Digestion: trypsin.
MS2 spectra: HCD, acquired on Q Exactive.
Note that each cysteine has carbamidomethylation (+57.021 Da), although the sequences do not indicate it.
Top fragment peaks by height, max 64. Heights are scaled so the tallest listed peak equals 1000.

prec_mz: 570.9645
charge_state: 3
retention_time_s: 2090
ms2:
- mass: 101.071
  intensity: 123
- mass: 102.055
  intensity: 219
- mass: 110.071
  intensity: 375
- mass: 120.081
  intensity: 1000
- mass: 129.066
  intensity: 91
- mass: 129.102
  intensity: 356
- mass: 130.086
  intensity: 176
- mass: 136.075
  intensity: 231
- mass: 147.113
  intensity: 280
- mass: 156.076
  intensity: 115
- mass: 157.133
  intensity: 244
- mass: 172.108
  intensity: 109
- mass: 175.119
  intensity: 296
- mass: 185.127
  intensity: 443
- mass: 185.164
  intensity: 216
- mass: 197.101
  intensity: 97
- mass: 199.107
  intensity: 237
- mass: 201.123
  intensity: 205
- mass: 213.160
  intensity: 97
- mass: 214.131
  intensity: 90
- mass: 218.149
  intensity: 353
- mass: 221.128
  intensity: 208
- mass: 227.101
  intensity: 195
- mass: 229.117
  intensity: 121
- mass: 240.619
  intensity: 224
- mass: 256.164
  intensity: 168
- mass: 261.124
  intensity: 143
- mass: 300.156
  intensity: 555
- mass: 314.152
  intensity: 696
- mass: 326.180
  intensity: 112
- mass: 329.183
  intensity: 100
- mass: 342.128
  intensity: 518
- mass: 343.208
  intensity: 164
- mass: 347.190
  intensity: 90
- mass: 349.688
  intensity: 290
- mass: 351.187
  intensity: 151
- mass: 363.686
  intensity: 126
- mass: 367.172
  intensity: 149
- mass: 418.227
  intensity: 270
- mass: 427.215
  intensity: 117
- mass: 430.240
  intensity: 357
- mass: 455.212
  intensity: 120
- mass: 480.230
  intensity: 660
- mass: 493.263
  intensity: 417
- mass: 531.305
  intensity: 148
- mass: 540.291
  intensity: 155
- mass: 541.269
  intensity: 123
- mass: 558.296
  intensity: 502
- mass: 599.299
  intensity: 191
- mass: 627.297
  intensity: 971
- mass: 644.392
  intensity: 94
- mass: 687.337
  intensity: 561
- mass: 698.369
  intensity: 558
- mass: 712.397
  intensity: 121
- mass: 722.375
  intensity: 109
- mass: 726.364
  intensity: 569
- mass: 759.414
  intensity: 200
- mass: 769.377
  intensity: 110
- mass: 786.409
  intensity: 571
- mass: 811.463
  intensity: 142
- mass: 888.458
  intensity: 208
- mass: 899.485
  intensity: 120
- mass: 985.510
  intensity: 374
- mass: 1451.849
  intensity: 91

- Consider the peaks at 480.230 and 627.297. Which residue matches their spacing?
  Observed difference: 147.067. Matching residue: phenylalanine (F). Residue mass: 147.068.

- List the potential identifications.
  GRHEFVPEDLLAEAK
Estimated probability: 99%

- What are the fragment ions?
  147.113: y1, 218.149: y2, 347.190: y3, 418.227: y4, 531.305: y5, 644.392: y6, 759.414: y7, 888.458: y8, 985.510: y9, 493.263: y9^2, 214.131: b2, 351.187: b3, 480.230: b4, 240.619: b4^2, 627.297: b5, 314.152: b5^2, 726.364: b6, 363.686: b6^2, 129.102: y1-H2O, 130.086: y1-NH3, 201.123: y2-NH3, 329.183: y3-H2O, 197.101: b2-NH3, 599.299: a5, 698.369: a6, 157.133: internal LA-CO, 185.127: internal LA, 199.107: internal PE-CO, 227.101: internal PE, 229.117: internal DL, 342.128: internal PED, 455.212: internal PEDL, 102.055: imm(E), 110.071: imm(H), 120.081: imm(F)

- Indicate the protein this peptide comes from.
  Proteasome core particle subunit alpha 7 (DASC09_046260, A0AAV5QRD8, Saccharomycopsis crataegensis), residues 223 to 237.

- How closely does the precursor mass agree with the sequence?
  theoretical_mz=570.9652; error=-1.2 ppm.

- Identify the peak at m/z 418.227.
  The ion y4 accounts for m/z 418.227: the last 4 residues (AEAK), charge 1+.